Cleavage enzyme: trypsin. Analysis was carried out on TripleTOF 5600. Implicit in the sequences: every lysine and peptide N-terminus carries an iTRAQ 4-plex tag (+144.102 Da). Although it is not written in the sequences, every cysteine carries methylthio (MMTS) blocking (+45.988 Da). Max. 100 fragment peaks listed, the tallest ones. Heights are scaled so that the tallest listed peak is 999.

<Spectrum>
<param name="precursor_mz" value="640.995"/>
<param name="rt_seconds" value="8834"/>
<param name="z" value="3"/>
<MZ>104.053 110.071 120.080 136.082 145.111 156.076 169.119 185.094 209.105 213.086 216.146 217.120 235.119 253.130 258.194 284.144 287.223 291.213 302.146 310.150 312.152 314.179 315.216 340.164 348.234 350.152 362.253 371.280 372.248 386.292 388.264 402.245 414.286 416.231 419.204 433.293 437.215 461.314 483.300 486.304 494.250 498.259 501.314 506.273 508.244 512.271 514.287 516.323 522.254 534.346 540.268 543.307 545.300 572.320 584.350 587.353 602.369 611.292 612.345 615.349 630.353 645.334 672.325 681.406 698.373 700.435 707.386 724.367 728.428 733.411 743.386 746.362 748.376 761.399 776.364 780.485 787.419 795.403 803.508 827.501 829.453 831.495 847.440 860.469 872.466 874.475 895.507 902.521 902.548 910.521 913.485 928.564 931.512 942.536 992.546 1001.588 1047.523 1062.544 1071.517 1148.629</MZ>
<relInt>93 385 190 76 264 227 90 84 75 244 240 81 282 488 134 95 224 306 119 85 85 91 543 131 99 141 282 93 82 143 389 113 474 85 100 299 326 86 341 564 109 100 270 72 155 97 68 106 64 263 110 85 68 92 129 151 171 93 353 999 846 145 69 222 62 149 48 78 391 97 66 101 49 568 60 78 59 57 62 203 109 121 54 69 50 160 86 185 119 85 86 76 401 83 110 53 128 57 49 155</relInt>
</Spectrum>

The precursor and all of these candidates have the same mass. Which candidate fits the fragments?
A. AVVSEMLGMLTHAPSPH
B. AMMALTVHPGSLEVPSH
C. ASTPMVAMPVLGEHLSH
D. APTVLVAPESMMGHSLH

Which one? A, AVVSEMLGMLTHAPSPH.

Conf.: near certain
Fragment ions: Imm-M (104.05) | Imm-H (110.07) | intact tag (145.11) | y1 (156.08) | b1 (216.15) | y2-H2O (235.12) | y2 (253.13) | a2 (287.22) | internal THA (310.15) | b2 (315.22) | y3 (340.16) | a3 (386.29) | b3 (414.29) | y4-H2O (419.20) | y4 (437.22) | b4-H2O (483.30) | b4 (501.31) | y5 (508.24) | b5-H2O (612.35) | b5 (630.35) | b12-H2O 2+ (698.37) | b6-H2O (743.39) | y7 (746.36) | b6 (761.40) | b7 (874.48) | b8-H2O (913.49) | b8 (931.51) | y10 (1047.52) | b9 (1062.54)